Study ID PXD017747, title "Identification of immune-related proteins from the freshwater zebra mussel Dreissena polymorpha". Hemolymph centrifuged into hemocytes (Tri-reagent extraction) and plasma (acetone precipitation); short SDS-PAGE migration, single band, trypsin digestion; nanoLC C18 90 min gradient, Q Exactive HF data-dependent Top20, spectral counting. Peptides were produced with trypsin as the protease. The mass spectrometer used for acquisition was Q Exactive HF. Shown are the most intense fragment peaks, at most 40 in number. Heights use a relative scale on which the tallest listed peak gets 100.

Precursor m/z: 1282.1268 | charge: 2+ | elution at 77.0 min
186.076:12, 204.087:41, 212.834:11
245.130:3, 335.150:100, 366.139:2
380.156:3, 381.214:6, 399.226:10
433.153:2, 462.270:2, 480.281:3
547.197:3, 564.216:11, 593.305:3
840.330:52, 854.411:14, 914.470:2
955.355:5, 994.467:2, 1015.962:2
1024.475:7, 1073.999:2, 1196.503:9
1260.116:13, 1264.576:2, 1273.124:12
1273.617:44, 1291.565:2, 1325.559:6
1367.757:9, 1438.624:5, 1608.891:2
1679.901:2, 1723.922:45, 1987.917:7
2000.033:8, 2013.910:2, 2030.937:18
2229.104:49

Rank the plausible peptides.
LTTTVPNELRIELQDFENDC[+57.0215]R (very high)

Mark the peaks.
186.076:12 ?, 204.087:41 ?, 212.834:11 ?
245.130:3 ?, 335.150:100 y2, 366.139:2 ?
380.156:3 ?, 381.214:6 ?, 399.226:10 b4-H2O
433.153:2 y3-NH3, 462.270:2 ?, 480.281:3 ?
547.197:3 y4-NH3, 564.216:11 y4, 593.305:3 ?
840.330:52 y6, 854.411:14 y13^2+, 914.470:2 ?
955.355:5 y7, 994.467:2 ?, 1015.962:2 y16-NH3^2+
1024.475:7 y16^2+, 1073.999:2 y17^2+, 1196.503:9 y9
1260.116:13 ?, 1264.576:2 ?, 1273.124:12 parent-H2O^2+
1273.617:44 parent-NH3^2+, 1291.565:2 ?, 1325.559:6 y10
1367.757:9 b12, 1438.624:5 y11, 1608.891:2 b14
1679.901:2 ?, 1723.922:45 b15, 1987.917:7 ?
2000.033:8 b17, 2013.910:2 ?, 2030.937:18 y16-NH3
2229.104:49 b19

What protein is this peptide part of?
Fibrinogen C-terminal domain-containing protein (DPMN_084409, A0A9D3YBR1), residues 228 to 248.